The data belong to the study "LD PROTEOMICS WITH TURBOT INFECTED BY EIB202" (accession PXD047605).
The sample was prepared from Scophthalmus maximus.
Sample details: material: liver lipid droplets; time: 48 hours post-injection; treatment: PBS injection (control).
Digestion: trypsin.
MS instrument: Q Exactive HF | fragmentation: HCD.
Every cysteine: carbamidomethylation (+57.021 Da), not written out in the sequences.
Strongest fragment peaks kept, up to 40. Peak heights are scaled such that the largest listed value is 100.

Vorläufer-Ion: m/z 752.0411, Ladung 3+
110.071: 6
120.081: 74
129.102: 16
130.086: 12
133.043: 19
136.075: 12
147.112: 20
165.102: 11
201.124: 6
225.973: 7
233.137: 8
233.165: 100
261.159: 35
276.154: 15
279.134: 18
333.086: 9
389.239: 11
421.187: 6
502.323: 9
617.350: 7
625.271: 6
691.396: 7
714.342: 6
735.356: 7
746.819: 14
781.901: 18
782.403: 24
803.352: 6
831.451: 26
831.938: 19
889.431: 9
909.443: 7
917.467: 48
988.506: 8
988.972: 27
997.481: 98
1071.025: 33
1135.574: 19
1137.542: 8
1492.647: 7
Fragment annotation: y1 +K (147.112), y2 +E (276.154), y3 +I (389.239), y4 +I (502.323), y5 +D (617.350), y8 +EEI (988.506), y9 +F (1135.574), y13(2+) (781.901), y14(2+) +V (831.451), y16(2+) +GD (917.467), y17(2+) +C (997.481), y18(2+) +F (1071.025), y18(3+) (714.342), b2 +IF (261.159), b3 +C (421.187), y1-H2O (129.102), y1-NH3 (130.086), y17-NH3(2+) (988.972), a2 (233.165), internal CGD (333.086), F immonium (120.081), C(cam) immonium (133.043), y13(2+) iso1 (782.403)
Rank 1: IFCGDVGQNKFEEIDIIEK
Confidence: 0.99
Modifications: only the fixed ones
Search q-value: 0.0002
Order not shown by the fragments: G4-D5, G7-K10, E12-I14